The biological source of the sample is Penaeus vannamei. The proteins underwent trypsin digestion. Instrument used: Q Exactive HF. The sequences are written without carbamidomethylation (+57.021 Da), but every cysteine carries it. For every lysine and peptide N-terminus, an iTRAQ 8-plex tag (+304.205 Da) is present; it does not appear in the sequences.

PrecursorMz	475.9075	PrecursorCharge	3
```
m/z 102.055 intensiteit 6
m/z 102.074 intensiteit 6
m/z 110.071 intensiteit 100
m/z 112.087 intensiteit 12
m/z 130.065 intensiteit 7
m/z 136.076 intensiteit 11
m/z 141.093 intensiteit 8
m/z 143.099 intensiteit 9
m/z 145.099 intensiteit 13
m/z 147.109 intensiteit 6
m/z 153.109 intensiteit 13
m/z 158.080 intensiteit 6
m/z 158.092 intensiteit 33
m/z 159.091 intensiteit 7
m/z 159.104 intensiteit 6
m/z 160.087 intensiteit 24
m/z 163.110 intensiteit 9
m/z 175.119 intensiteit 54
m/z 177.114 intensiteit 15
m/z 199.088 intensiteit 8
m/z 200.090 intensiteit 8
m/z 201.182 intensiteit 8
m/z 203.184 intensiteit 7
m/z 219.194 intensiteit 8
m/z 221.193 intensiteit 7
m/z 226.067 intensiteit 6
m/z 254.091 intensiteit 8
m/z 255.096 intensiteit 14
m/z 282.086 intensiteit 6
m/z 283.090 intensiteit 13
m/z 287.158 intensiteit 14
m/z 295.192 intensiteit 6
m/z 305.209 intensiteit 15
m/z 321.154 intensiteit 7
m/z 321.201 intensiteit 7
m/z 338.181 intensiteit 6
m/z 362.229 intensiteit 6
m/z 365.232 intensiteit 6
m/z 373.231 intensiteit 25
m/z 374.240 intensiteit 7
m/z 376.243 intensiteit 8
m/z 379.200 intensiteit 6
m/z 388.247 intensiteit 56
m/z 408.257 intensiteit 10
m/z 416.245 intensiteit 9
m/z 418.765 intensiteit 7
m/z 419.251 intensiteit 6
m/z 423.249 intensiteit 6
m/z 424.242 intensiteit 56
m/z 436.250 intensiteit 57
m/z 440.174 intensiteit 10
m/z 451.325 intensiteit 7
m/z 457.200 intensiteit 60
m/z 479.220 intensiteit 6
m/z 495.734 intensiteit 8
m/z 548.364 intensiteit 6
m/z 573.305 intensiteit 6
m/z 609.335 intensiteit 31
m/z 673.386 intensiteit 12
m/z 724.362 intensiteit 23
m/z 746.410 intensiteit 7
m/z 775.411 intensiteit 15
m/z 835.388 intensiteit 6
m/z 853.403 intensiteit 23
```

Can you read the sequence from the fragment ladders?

For precursor m/z 475.9075 and charge 3+: neutral mass 1424.701 Da.

y ions in order from the C-terminus, measured from water plus a proton (19.018):
y1 175.119: +156.101 = R
y2 338.181: +163.062 = Y
y? 609.335: +271.154 = residues left unassigned
y? 724.362: +115.027 = D
y? 853.403: +129.041 = E
Intact peptide (MH+) less the final y ion: 572.30 = a gap that may be H + M, after taking off the terminal +304.21 (this step gives no order)

b series, read from the N-terminus, beginning at a proton (1.007):
b1 436.250: +435.243 = M with the terminal +304.21
b2 573.305: +137.055 = H

Combined: MHED<271.154>YR. These steps give only the mass of each gap.

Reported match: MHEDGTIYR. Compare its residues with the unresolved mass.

271.154 = GTI (calculated 271.153)
Peptide mass: 1424.703 Da (calculated).

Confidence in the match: 0.99
Interpreted peaks:
m/z 102.055: immonium E
m/z 110.071: immonium H
m/z 112.087: immonium R-NH3
m/z 136.076: immonium Y
m/z 158.092: y1-NH3
m/z 175.119: y1
m/z 287.158: b2++
m/z 305.209: intact tag
m/z 321.154: y2-NH3
m/z 338.181: y2
m/z 408.257: a1
m/z 436.250: b1
m/z 479.220: b6-H2O++
m/z 495.734: y8++
m/z 573.305: b2
m/z 609.335: y5
m/z 724.362: y6
m/z 835.388: y7-H2O
m/z 853.403: y7